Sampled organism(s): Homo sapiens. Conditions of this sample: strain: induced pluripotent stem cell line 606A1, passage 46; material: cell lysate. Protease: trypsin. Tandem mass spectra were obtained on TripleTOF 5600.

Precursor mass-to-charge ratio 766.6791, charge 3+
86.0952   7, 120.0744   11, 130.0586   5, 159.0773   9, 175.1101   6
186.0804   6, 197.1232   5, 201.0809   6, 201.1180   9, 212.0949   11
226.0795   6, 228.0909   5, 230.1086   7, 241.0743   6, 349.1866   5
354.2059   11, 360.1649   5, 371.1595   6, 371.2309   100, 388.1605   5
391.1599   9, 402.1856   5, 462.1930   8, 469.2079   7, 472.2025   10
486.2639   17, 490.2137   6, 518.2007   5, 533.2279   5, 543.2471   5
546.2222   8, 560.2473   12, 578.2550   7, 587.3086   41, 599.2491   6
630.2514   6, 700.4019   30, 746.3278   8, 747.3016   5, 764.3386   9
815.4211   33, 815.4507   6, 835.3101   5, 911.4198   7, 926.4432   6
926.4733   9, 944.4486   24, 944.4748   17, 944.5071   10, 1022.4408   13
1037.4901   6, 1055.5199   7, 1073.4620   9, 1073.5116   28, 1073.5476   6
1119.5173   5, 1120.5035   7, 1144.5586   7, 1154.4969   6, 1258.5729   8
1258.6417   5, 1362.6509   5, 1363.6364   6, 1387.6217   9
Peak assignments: 587.31 is y5, 815.42 is y7, 700.40 is y6, 1073.51 is y9, 944.47 is y8, 486.26 is y4, 1022.44 is b9-H2O, 560.25 is b6-H2O, 764.34 is b7, 1387.62 is y12, 159.08 is b2, 391.16 is internal-FEN, 1258.57 is y11, 746.33 is b7-H2O, 86.10 is imm. L/I, 911.42 is b8, 1055.52 is y9-H2O, 1144.56 is y10, 578.26 is b6, 926.44 is y8-H2O, 1154.50 is b10, 388.16 is internal-NSW, 747.30 is b7-NH3
Possible sequences:
1) ASAFNSWFENAEEDLTDPVR (confidence 99%)
Modified residues: none | Formula: C101H144N26O36 | Monoisotopic mass: 2297.0237 Da | Precursor mass error: -3.6 ppm | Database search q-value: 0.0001 | Protein: Spectrin alpha chain, non-erythrocytic 1 (SPTAN1, Q13813) | Location: 2100-2119 | Species: Homo sapiens | Observed mass: 2297.015 Da | Order taken from the database: A1-S2, A3-S6, D17-R20